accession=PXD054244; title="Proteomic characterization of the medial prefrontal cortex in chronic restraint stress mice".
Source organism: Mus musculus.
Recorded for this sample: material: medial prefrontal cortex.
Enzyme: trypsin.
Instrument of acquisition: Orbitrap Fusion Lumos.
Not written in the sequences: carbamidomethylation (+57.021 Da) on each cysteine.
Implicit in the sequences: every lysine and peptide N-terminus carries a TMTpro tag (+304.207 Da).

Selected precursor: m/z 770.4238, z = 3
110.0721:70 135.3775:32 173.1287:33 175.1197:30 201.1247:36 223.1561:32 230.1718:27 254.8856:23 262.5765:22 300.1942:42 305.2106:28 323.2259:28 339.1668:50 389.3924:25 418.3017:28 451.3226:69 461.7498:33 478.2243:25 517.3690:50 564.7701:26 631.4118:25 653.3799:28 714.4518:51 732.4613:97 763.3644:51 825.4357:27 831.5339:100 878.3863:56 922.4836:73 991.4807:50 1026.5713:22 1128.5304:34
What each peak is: 173.1287: int TV-CO, 201.1247: int TV, 418.3017: b1, 451.3226: y1, 461.7498: y6²⁺, 517.3690: b2, 631.4118: b3, 653.3799: y3, 714.4518: b4-H2O, 732.4613: b4, 825.4357: y5, 831.5339: b5, 922.4836: y6
Peptide: LVNTVPSATAEPGDSDK [confident, 99%]
Calculated monoisotopic mass: 2308.2408 Da
Protein: Probable cysteine--tRNA ligase, mitochondrial (Cars2, Q8BYM8)
Location: 192-208
Observed mass: 2308.250 Da
Order not fixed by the main ion series: P6-E11, G13-D14, S15-D16